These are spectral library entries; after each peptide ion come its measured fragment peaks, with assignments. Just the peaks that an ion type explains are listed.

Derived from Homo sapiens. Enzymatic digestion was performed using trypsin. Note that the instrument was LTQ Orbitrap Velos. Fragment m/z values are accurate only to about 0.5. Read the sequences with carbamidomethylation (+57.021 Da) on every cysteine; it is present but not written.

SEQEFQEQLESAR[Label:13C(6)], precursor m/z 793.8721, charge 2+
339.14	47 y3
468.18	65 y4
474.12	26 b4
581.25	68 y5
603.17	18 b5-H2O
621.20	45 b5
685.79	100 y11++
709.29	49 y6
749.25	49 b6
838.33	93 y7
839.31	16 y7 isotope
878.26	26 b7
966.37	90 y8
967.35	21 y8 isotope
1006.20	28 b8
1113.37	75 y9
1114.38	26 y9 isotope
1119.31	42 b9
1120.30	16 b9 isotope
1242.41	35 y10
1248.33	56 b10
1249.34	19 b10 isotope
Reliability: 99%

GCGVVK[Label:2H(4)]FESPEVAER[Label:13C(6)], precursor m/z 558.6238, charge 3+
217.99	8 b2
346.10	7 a4
353.68	58 y6++
374.10	10 b4
381.17	9 y3
397.16	18 y7++
473.17	6 b5
480.24	11 y4
484.53	9 b9++
597.59	5 b11++
601.42	11 y10++
609.27	7 y5
641.89	17 y11-H2O++
647.42	9 b12++
650.86	70 y11++
700.47	13 y12++
706.32	21 y6
728.65	100 y13++
793.33	9 y7
881.33	6 b8
968.36	17 b9
969.34	8 b9 isotope
Reliability: 99%